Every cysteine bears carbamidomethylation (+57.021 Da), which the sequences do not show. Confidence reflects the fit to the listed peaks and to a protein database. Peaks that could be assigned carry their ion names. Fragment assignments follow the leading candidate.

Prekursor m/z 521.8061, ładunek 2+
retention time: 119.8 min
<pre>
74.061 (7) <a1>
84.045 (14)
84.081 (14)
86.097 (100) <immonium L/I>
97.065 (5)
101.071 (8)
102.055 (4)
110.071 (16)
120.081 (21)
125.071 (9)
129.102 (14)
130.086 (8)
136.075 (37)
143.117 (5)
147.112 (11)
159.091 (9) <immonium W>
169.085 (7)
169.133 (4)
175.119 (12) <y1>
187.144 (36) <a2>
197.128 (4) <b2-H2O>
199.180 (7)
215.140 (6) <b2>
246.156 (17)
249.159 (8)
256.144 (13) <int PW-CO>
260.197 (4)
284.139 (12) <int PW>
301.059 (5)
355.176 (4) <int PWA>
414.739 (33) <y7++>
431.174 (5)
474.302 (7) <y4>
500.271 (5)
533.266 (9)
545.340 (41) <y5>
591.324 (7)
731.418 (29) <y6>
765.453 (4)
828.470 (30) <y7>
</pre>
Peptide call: TLPWASVLR
Confidence: 99%
Mods: none | Chemical formula: C49H79N13O12 | Precursor error: +0.5 ppm | Intensity explained: 58% | Bond coverage: 5 of 8 | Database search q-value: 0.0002 | Observed mass: 1041.598 Da | Order not shown by the fragments: T1-L2, S6-L8

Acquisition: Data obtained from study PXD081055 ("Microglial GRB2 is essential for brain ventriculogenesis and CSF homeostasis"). Sample species: Mus musculus. Protein cleavage by trypsin. Instrument: Q Exactive Plus; fragmentation: HCD.